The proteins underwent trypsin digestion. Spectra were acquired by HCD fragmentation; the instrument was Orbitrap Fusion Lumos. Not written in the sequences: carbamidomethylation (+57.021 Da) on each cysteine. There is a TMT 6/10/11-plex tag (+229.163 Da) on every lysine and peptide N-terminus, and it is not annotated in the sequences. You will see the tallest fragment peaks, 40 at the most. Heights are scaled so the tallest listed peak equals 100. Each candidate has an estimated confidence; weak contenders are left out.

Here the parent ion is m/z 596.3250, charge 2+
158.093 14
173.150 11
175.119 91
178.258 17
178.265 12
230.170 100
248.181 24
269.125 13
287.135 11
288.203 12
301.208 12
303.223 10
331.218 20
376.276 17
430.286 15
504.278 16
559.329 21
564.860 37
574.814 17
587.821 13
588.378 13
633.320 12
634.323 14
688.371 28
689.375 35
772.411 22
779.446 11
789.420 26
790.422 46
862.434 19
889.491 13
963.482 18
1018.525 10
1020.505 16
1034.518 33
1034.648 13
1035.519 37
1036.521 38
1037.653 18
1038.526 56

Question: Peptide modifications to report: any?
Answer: No, none.

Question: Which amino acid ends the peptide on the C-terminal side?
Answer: Arginine, R.

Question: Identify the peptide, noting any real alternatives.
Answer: TVEETVER
Confidence: confident, 99%

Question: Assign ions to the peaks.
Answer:
mz,ion
158.093,y1-NH3
175.119,y1
230.170,cleaved tag
287.135,y2-NH3
303.223,a1
331.218,b1
430.286,b2
504.278,y4
559.329,b3
633.320,y5
688.371,b4
789.420,b5

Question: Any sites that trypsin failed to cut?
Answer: It has none.

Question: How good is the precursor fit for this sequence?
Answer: The computed m/z is 596.3246; the error is therefore +0.7 ppm.